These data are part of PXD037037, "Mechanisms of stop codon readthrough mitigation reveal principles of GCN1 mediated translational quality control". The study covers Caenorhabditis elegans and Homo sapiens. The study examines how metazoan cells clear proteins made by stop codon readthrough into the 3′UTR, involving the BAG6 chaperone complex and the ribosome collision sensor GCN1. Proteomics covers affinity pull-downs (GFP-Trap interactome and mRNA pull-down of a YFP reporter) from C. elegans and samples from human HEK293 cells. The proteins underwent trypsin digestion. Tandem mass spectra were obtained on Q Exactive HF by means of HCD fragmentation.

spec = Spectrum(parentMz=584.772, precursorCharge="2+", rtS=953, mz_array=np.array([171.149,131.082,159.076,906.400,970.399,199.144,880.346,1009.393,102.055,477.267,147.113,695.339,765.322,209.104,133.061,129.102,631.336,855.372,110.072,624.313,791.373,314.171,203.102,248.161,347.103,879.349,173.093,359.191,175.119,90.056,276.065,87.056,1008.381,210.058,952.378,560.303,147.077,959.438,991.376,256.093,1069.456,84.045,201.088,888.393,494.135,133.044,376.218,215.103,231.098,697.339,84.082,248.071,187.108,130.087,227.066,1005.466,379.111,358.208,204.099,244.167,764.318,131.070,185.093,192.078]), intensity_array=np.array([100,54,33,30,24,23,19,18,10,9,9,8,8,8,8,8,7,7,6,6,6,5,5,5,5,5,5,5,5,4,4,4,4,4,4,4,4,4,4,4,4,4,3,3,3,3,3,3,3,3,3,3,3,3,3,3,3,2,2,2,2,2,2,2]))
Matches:
- VVDC[Carbamidomethyl]AM[Oxidation]TQTK	firm, 99%
Formula: C46H81N13O18S2
Monoisotopic mass: 1167.5264 Da
Bonds covered: 8 of 9
Source protein: MICOS complex subunit MIC27 (moma-1, Q21154)
Location: 94-103
Species: Caenorhabditis elegans
Peak labels: immonium Q-NH3 at 84.05 | immonium K-NH3 at 84.08 | y1-H2O at 129.10 | y1-NH3 at 130.09 | immonium C(cam) at 133.04 | y1 at 147.11 | a2 at 171.15 | b2 at 199.14 | y2 at 248.16 | b3 at 314.17 | int. DC[Carbamidomethyl]A at 347.10 | y3-H2O at 358.21 | y3-NH3 at 359.19 | y3 at 376.22 | int. C[Carbamidomethyl]AM[Oxidation] at 379.11 | y4 at 477.27 | int. DC[Carbamidomethyl]AM[Oxidation] at 494.14 | y5-CH4SO at 560.30 | y6 at 695.34 | y7-CH4SO at 791.37 | y7 at 855.37 | y8-CH4SO at 906.40 | y8-H2O at 952.38 | y8 at 970.40 | y9-CH4SO at 1005.47 | y9 at 1069.46